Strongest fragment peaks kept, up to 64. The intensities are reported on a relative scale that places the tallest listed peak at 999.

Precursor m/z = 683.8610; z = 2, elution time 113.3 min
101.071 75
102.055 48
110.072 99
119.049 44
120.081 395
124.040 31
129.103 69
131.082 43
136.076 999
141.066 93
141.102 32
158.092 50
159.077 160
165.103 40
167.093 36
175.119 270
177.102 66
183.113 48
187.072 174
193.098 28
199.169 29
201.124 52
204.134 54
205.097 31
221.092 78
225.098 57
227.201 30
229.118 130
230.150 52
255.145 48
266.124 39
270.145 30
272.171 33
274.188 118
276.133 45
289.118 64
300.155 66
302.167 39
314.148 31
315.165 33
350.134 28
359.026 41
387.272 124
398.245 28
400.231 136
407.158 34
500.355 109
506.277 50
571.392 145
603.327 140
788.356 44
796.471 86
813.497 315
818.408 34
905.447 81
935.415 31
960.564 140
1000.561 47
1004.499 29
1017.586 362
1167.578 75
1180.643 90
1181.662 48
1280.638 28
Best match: GEYGFQNALLVR
Conf.: tentative
Alternatives: GEYGFQNALIVR, tentative
Neutral mass: 1365.707 Da
Peaks accounted for under the best match: imm Q (101.071) | imm E (102.055) | imm F (120.081) | imm Y (136.076) | y1-NH3 (158.092) | a2 (159.077) | y1 (175.119) | internal-GF-CO (177.102) | b2 (187.072) | internal-YG-CO (193.098) | internal-GF (205.097) | internal-YG (221.092) | y2 (274.188) | internal-FQ (276.133) | internal-QNA (314.148) | b3 (350.134) | y3 (387.272) | b4 (407.158) | y4 (500.355) | y5 (571.392) | y7-NH3 (796.471) | y7 (813.497) | y8 (960.564) | y9-NH3 (1000.561) | y9 (1017.586) | y10 (1180.643)

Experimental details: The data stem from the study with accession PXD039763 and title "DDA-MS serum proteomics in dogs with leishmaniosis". The origin of the sample is Canis lupus familiaris. Sample conditions: material: serum; extract: SCX elution 100 mM NH4HCO3. Cleavage enzyme: trypsin. Instrument = Q Exactive.